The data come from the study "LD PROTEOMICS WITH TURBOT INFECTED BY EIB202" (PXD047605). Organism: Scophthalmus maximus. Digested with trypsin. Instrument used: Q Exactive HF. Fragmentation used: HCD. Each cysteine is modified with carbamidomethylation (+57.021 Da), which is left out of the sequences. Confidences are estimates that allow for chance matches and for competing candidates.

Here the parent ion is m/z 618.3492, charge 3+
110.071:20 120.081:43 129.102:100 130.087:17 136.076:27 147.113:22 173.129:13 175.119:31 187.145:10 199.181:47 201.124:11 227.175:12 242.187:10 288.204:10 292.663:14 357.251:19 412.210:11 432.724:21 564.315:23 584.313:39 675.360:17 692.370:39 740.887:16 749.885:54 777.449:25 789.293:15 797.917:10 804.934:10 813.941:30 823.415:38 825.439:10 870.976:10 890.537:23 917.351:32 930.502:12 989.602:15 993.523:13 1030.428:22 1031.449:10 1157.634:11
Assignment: IIKPCN(deam)HVLSVSFPIK 90%
Modifications: deamidation on N6
Formula: C86H141N21O22S
Calculated monoisotopic mass: 1852.0281 Da
Mass error: -1.2 ppm
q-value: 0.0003
Precursor neutral mass: 1852.026 Da
Annotated peaks:
* 147.113 = y1
* 357.251 = y3
* 777.449 = y7
* 890.537 = y8
* 989.602 = y9
* 749.885 = y13++
* 813.941 = y14++
* 227.175 = b2
* 432.724 = b7++
* 675.360 = b12++
* 129.102 = y1-H2O
* 130.087 = y1-NH3
* 242.187 = y2-H2O
* 740.887 = y13-H2O++
* 804.934 = y14-H2O++
* 199.181 = a2
* 173.129 = int(LS-CO)
* 201.124 = int(LS)
* 110.071 = immonium H
* 120.081 = immonium F